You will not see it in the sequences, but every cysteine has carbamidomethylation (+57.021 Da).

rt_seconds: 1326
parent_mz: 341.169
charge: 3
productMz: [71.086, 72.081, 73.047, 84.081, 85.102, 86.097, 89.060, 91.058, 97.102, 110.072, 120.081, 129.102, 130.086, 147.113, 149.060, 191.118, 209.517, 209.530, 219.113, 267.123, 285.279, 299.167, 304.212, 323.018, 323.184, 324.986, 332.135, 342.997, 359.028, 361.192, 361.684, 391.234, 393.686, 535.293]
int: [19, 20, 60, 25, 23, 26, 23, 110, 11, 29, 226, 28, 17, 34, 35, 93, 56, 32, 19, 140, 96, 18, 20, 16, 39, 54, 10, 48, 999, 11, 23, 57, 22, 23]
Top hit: AFQM(+15.99)HPFK (confidence 0.30)
Peak assignments:
Imm-K-NH3	84.081
Imm-H	110.072
Imm-F	120.081
y(1)-H2O	129.102
y(1)-NH3	130.086
y(1)	147.113
a(2)	191.118
b(2)	219.113
y(3)	391.234
y(6)-NH3++	393.686

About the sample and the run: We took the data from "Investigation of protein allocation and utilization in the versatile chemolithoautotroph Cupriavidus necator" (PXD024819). Source species: Cupriavidus necator H16. Recorded for this sample: strain: H16 (DSM 428); genome: GCA_000009285.2; material: whole cells; setting: chemostat steady state; medium: minimal medium, ammonium limitation (fructose carbon source); dilution rate: 0.20 per hour. The peptides result from digestion with trypsin. The mass spectrometer used was Q Exactive HF, with HCD as the fragmentation method.